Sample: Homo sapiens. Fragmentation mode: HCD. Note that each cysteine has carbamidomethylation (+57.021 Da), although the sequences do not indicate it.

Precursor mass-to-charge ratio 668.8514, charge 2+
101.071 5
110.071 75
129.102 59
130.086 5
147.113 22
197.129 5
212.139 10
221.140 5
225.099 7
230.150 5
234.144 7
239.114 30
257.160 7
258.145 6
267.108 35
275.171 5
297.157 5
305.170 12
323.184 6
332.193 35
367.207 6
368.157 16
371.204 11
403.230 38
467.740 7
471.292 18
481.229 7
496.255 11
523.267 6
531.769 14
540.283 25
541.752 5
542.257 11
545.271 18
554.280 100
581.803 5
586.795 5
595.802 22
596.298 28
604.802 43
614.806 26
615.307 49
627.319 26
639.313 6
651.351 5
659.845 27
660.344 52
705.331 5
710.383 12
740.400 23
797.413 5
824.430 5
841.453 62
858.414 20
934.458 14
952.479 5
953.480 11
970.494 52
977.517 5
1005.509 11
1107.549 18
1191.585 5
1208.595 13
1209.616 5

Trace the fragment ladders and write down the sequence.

The precursor appears at m/z 668.8514 with charge 2+; its neutral mass is 1335.688 Da.

y series, reading in from the C-terminus, initial value water plus a proton (19.018):
y1 147.113: +128.095 = K
y2 275.171: +128.058 = Q
y3 332.193: +57.022 = G
y4 403.230: +71.037 = A
y5 540.283: +137.053 = H
y6 627.319: +87.036 = S
y7 740.400: +113.081 = L/I
y8 841.453: +101.053 = T
y9 970.494: +129.041 = E
y10 1107.549: +137.055 = H
y11 1208.595: +101.046 = T
The last y ion falls 128.10 short of MH+, which corresponds to K

From the N-terminus, the b series, with one proton (1.007) as its origin:
b2 230.150: +229.143 = a gap that may be K + T (this step gives no order)
b3 367.207: +137.057 = H
b4 496.255: +129.048 = E
b6 710.383: +214.128 = a gap that may be L/I + T (this step gives no order)
b7 797.413: +87.030 = S
b9 1005.509: +208.096 = a gap that may be A + H (this step gives no order)
The gap from the last b ion to the whole peptide (MH+, less water) is 313.18, which corresponds to unidentified residues

The peptide KTHETLSHAGQK is the match, with a theoretical mass of 1335.690 Da. These steps cannot tell L from I.

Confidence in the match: 0.99
Peak annotations:
ion	m/z
Imm-Q	101.071
Imm-H	110.071
y1-H2O	129.102
y1-NH3	130.086
y1	147.113
b2-H2O	212.139
int. SH	225.099
b2	230.150
int. TH	239.114
y2-H2O	257.160
y2-NH3	258.145
int. HE	267.108
y2	275.171
y3	332.193
b3	367.207
int. THE	368.157
y4	403.230
b8++	467.740
b4	496.255
y5-NH3	523.267
b10++	531.769
y5	540.283
y10-H2O++	545.271
y10++	554.280
b11-H2O++	586.795
b11++	595.802
y11-NH3++	596.298
y11++	604.802
y6	627.319
parent-H2O++	659.845
parent-NH3++	660.344
b6	710.383
y7	740.400
b7	797.413
y8-NH3	824.430
y8	841.453
y9-H2O	952.479
y9	970.494
a9	977.517
b9	1005.509
y10	1107.549
y11-NH3	1191.585
y11	1208.595